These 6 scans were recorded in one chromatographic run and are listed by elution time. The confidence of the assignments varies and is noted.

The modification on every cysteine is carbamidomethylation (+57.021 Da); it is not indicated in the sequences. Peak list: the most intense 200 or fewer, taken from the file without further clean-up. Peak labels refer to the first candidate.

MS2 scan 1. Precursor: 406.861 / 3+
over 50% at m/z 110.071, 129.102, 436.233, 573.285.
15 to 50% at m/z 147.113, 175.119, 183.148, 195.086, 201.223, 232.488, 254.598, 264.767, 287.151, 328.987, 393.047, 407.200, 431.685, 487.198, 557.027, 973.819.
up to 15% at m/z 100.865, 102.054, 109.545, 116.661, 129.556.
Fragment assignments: 175.119: y1 +R; 436.233: y4 +GFG; 573.285: y5 +H; 287.151: y5^2; 431.685: y7^2 +CE; 487.198: y8-H2O^2; 195.086: int HG; 102.054: imm. E; 110.071: imm. H
Candidate sequences:
1. KVECEHGFGR: probable
Cleavages seen: 4 of 9 | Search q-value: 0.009 | Neutral mass: 1217.561 Da

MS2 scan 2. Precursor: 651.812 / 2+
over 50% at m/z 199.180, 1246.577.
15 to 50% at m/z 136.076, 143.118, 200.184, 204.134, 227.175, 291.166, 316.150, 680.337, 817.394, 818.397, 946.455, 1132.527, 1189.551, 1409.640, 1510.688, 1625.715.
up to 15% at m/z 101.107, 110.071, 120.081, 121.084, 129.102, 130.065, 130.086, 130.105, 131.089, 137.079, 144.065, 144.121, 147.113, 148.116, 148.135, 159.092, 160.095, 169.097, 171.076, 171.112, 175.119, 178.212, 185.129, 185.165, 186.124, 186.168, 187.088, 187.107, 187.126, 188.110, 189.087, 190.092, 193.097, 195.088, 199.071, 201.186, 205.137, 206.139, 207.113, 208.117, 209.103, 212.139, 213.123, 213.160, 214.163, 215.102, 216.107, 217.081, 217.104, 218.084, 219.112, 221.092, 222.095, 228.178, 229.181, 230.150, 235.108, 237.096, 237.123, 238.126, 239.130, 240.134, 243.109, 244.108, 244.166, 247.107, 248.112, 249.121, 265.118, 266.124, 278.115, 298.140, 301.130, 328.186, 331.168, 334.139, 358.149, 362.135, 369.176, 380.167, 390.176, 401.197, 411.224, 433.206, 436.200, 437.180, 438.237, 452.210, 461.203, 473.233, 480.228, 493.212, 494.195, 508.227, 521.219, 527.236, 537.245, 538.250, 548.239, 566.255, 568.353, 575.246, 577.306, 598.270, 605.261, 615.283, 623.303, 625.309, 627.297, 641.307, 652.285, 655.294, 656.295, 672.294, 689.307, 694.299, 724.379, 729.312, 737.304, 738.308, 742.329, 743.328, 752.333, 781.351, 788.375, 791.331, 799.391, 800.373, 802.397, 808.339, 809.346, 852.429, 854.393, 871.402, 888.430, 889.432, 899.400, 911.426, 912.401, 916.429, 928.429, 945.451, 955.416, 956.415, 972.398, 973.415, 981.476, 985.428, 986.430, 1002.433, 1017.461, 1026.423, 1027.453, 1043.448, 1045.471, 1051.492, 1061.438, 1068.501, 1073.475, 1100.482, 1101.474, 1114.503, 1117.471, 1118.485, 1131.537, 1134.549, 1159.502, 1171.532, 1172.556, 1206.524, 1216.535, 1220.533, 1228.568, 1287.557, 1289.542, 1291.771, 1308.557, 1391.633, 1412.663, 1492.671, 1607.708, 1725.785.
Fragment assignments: no assignments
Candidate sequences: no reliable match
Neutral mass: 1301.609 Da

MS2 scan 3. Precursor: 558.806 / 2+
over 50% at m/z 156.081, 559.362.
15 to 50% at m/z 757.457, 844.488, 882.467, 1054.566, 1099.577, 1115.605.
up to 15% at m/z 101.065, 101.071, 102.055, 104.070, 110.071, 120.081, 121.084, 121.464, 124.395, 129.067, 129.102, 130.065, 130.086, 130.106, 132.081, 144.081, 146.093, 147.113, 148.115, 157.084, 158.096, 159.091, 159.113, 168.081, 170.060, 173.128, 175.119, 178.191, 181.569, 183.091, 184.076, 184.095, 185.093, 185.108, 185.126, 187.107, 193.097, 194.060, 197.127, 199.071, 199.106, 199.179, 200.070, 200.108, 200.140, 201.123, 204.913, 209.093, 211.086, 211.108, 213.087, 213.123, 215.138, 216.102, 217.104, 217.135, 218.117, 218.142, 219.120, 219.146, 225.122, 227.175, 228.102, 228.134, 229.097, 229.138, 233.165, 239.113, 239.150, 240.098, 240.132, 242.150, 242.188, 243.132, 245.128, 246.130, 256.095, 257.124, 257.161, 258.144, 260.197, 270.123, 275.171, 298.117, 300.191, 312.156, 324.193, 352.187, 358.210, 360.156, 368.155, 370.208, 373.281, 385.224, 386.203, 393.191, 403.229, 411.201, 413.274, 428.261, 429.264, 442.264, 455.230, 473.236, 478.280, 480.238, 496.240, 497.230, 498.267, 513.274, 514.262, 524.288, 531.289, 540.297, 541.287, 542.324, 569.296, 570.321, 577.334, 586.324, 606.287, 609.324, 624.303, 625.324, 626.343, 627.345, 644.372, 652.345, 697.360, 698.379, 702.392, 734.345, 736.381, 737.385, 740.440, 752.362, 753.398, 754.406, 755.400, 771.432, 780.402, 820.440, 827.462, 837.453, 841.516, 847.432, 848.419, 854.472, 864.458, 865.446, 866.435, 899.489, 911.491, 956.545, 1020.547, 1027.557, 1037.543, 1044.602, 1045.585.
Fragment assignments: no assignments
Candidate sequences: unassigned
Neutral mass: 1115.597 Da

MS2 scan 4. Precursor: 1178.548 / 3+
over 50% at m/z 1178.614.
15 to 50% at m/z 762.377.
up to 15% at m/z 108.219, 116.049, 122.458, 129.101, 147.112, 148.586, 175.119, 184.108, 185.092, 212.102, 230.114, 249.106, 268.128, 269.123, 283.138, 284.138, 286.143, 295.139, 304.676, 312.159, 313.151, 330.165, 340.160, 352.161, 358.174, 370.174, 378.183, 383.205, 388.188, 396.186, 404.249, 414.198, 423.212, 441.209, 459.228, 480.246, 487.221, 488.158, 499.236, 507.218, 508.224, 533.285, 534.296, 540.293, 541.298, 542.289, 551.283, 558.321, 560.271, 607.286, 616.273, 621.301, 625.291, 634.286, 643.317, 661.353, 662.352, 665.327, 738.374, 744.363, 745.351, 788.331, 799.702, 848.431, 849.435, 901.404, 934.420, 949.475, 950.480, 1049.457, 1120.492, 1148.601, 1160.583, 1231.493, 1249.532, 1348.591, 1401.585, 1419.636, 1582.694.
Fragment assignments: no assignments
Candidate sequences: not identified
Neutral mass: 3532.622 Da
Several fragments fit a peptide of similar m/z: GATGATTTIYAVEADGDPNAGFEK (2+), giving 147.112: y1; 230.114: b3; 358.174: b5; 480.246: y4; 551.283: y5; 560.271: b7; 665.327: y6; 762.377: y7; 1049.457: y10; 1120.492: y11; 1249.532: y12; 1419.636: y14; 1582.694: y15

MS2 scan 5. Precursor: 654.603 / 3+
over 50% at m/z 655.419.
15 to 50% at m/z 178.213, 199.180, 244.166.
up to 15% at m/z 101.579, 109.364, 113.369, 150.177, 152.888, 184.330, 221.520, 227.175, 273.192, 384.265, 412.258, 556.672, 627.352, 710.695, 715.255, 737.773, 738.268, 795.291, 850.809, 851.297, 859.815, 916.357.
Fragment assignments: no assignments
Candidate sequences: none found
Neutral mass: 1960.787 Da

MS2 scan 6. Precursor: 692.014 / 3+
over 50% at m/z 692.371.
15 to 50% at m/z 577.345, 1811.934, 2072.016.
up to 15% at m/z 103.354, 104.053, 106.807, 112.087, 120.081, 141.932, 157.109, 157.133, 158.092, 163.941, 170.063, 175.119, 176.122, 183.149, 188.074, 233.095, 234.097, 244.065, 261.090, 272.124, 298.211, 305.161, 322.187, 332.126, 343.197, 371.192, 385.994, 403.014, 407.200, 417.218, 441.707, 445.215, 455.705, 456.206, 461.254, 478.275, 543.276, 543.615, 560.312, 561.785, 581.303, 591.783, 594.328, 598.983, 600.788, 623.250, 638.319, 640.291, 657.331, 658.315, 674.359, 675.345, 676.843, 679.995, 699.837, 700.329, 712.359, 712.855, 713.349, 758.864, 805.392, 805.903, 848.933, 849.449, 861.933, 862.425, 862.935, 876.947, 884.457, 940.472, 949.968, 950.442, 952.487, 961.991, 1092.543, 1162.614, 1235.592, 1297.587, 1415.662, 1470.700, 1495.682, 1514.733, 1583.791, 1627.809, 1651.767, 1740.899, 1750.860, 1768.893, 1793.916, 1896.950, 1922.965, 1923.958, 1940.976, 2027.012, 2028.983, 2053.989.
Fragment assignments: no assignments
Candidate sequences: not identified
Neutral mass: 2073.020 Da

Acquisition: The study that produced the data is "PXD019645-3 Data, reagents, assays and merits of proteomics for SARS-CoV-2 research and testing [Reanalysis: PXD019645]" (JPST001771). Sample details: material: cells. Enzyme used for proteolysis: trypsin. The experiment used Orbitrap Fusion Lumos as its mass spectrometer.